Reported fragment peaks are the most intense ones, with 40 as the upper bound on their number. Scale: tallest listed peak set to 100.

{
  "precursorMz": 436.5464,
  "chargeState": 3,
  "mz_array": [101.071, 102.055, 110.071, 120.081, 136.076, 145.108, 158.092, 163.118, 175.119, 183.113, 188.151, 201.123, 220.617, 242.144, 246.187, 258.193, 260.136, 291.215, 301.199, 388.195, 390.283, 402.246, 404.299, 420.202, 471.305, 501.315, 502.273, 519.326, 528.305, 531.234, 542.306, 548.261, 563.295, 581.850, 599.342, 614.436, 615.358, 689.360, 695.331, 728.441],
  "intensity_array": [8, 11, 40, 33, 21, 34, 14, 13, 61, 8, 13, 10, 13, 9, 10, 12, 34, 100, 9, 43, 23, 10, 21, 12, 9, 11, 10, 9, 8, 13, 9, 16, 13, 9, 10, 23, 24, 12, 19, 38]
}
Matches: {"[+144.1021]-DQPQFQNMR": "99%"}
Theoretical neutral mass: 1306.6210 Da
Intensity explained: 36%
Cleavages seen: 6 of 8
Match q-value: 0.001
Species: Mus musculus
Precursor neutral mass: 1306.617 Da
Peak identities: 175.119 (y1 +R); 420.202 (y3 +NM); 548.261 (y4 +Q); 695.331 (y5 +F); 260.136 (b1 +[+144.1021]-D); 388.195 (b2 +Q); 158.092 (y1-NH3); 531.234 (y4-NH3); 101.071 (imm Q); 120.081 (imm F); 145.108 (intact tag)

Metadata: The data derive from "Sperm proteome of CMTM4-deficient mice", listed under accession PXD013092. The sample was sourced from Mus musculus. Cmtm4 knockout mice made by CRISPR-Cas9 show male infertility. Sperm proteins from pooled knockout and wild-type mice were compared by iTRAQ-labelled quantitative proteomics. Recorded for this sample: material: sperm; itraq mix: Cmtm4 knockout and wild type. The sample was digested using trypsin. Instrument of acquisition: Q Exactive.